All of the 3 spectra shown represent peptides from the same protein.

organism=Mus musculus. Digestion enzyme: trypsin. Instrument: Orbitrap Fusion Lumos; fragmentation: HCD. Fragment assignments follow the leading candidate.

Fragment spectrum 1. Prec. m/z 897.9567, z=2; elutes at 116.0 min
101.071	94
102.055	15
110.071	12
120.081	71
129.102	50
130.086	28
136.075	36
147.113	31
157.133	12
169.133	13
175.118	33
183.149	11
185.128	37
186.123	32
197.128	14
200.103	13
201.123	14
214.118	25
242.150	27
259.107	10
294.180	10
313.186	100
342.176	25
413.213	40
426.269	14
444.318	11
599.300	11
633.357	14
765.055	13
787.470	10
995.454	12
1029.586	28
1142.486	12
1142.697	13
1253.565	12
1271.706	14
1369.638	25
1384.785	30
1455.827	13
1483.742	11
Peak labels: {"147.113": "y1 +K", "294.180": "y2 +F", "633.357": "y5 +PEL", "995.454": "y8 +DC(cam)S", "1369.638": "y11 +VQF", "185.128": "b2 +AL", "313.186": "b3 +Q", "426.269": "b4 +L", "129.102": "y1-18", "130.086": "y1-17", "157.133": "a2", "101.071": "immonium Q", "102.055": "immonium E", "120.081": "immonium F"}
Peptide: ALQLVQFDC(cam)SPELFK (confidence 99%)

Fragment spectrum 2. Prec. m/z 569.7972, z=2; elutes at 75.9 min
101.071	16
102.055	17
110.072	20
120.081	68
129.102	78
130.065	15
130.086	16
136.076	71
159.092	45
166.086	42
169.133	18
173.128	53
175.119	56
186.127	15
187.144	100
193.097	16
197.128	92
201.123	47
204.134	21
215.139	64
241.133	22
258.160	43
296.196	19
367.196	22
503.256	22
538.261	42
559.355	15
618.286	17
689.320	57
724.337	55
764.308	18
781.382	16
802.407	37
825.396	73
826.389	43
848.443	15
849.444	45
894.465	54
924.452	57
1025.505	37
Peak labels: {"204.134": "y2 +GK", "367.196": "y3 +Y", "538.261": "y5 +GN", "724.337": "y6 +W", "825.396": "y7 +T", "924.452": "y8 +V", "1025.505": "y9 +T", "215.139": "b2 +IT", "129.102": "y1-18", "130.086": "y1-17", "197.128": "b2-18", "296.196": "b3-18", "187.144": "a2", "173.128": "internal-TV-28", "201.123": "internal-TV", "136.076": "immonium Y", "159.092": "immonium W"}
Peptide: ITVTWGNYGK (confidence 99%)

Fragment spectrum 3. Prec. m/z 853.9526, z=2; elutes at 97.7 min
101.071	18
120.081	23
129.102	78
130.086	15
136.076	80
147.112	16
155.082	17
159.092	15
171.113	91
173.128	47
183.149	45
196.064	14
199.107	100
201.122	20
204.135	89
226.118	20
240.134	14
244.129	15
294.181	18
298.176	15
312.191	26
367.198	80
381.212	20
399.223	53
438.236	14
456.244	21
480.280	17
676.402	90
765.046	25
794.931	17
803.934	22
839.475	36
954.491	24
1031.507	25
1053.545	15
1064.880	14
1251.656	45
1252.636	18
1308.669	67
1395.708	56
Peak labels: {"147.112": "y1 +K", "204.135": "y2 +G", "367.198": "y3 +Y", "480.280": "y4 +L", "676.402": "y6 +PV", "839.475": "y7 +Y", "954.491": "y8 +D", "1053.545": "y9 +V", "1251.656": "y11 +PT", "1308.669": "y12 +G", "1395.708": "y13 +S", "199.107": "b2 +TP", "312.191": "b3 +L", "399.223": "b4 +S", "456.244": "b5 +G", "1031.507": "b10", "129.102": "y1-18", "130.086": "y1-17", "294.181": "b3-18", "381.212": "b4-18", "438.236": "b5-18", "171.113": "a2", "155.082": "internal-GP", "173.128": "internal-LS-28", "201.122": "internal-LS", "298.176": "internal-PLS", "136.076": "immonium Y"}
Peptide: TPLSGPTVDYPVLYGK (confidence 99%)

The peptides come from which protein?
E3 SUMO-protein ligase PIAS4 (Pias4, Q9JM05).

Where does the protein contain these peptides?
ALQLVQFDCSPELFK (42-56), TPLSGPTVDYPVLYGK (92-107), ITVTWGNYGK (251-260).

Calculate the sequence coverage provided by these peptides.
Together they cover 41 out of 507 residues (8%).